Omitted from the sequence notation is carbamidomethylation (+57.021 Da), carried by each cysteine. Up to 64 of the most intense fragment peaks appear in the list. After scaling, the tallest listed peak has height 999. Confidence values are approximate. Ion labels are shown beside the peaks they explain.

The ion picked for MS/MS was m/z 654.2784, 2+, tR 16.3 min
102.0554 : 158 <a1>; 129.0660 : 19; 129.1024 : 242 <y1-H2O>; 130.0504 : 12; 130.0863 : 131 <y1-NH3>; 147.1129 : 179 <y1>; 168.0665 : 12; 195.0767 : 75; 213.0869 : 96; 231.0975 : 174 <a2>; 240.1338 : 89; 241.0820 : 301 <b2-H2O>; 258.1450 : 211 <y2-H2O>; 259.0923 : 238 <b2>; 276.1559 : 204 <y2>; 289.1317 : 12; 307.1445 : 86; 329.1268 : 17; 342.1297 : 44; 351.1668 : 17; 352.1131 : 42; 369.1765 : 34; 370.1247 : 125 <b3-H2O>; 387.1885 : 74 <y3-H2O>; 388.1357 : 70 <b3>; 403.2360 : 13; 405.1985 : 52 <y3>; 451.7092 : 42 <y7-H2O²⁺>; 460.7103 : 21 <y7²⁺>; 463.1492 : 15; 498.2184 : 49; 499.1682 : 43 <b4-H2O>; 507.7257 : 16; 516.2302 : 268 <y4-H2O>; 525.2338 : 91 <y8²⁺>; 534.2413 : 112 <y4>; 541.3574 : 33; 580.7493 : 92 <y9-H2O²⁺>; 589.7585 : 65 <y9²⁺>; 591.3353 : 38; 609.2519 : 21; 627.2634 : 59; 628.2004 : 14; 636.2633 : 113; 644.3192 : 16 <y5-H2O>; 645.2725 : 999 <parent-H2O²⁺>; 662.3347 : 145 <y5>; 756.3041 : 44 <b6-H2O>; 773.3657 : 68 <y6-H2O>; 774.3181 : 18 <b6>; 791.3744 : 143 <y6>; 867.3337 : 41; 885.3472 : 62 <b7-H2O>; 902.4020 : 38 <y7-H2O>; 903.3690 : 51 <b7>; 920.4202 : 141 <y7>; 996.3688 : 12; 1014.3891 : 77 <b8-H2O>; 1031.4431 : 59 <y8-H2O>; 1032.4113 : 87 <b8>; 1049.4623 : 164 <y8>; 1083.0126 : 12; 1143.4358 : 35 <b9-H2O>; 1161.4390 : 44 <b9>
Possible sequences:
1. EEEEEKEEEK, probability 0.99
Formula: C52H82N12O27
Explained intensity: 84%
Bonds covered: 9 of 9
Residues the ladder does not order: none

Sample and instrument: Species: Homo sapiens. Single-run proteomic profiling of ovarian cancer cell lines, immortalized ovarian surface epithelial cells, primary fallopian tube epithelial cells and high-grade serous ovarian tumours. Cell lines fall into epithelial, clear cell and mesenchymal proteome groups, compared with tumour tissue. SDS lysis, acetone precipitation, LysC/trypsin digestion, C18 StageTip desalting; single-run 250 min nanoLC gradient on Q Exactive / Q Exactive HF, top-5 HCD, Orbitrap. Protease used: trypsin. Fragment ions were generated by HCD.